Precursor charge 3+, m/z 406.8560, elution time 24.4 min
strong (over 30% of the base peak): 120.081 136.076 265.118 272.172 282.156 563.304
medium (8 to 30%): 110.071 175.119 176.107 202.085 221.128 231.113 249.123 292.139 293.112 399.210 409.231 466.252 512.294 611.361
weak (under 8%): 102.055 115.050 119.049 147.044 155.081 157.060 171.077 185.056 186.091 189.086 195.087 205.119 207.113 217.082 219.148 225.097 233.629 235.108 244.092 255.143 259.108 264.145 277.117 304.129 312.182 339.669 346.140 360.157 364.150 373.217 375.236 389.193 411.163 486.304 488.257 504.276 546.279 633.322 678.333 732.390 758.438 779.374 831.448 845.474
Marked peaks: y1 (175.119), y2 (272.172), y3 (409.231), y3++ (205.119), y4 (466.252), y4++ (233.629), y5 (563.304), y5++ (282.156), y6 (678.333), y6++ (339.669), y7 (779.374), b2 (293.112), y2-NH3 (255.143), y5-NH3 (546.279), a2 (265.118), internal PG (155.081), internal TD-CO (189.086), internal GH (195.087), internal TD (217.082), internal FT-CO (221.128), internal FT-H2O (231.113), internal FT (249.123), internal EF-H2O (259.108), internal EF (277.117), internal PGH (292.139), internal FTD-H2O (346.140), internal FTD (364.150), internal PGHP (389.193), imm. E (102.055), imm. H (110.071), imm. F (120.081), imm. Y (136.076)
Potential peptides:
#1 YEFTDPGHPR (confidence 0.99)
Modifications: none | Theoretical neutral mass: 1217.5465 Da | Share of listed intensity explained: 78% | Backbone bonds with an ion: 8 of 9 | Measured neutral mass: 1217.546 Da | Residues whose order the peaks leave open: Y1-E2

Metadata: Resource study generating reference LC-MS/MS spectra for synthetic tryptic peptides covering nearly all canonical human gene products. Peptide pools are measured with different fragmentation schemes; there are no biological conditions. Sample details: run type: standard. Tandem mass spectra were obtained by HCD. Material: synthetic peptides.